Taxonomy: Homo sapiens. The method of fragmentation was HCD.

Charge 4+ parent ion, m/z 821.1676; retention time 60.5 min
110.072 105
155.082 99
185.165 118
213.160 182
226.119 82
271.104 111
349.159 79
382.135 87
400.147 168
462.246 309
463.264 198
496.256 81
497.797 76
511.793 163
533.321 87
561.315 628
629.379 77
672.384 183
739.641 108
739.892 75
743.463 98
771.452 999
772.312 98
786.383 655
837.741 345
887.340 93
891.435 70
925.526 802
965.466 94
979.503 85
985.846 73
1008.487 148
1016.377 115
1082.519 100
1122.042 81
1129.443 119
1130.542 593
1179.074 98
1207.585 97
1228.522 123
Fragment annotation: immonium H = 110.07 | internal PG = 155.08 | internal VL-CO = 185.17 | internal VL = 213.16 | y2 = 271.10 | internal PNH = 349.16 | y3-H2O = 382.14 | y3 = 400.15 | internal PNHL = 462.25 | b9++ = 463.26 | internal PGPPF = 496.26 | b10++ = 511.79 | a5 = 533.32 | b5 = 561.32 | internal PNHLPL = 672.38 | b7 = 771.45 | y6 = 772.31 | y20+++ = 786.38 | y22+++ = 837.74 | y7 = 887.34 | y15++ = 891.44 | b9 = 925.53 | y17++ = 1008.49 | y8 = 1016.38 | y19++ = 1130.54 | y20++ = 1179.07 | y21++ = 1207.59
Rank 1: VPNHLPLPGPPFSFQNVLVVLEDKEDEHN(deam)
Confidence: 0.99
Modifications: deamidation on N29 | Calculated mass: 3280.6404 Da | Explained intensity: 85% | Bonds covered: 12 of 28 | Species: Homo sapiens | Residues the ladder does not order: V1-L5, P6-L7, P11-F12, S13-F14, Q15-L21, K24-D26, H28-N29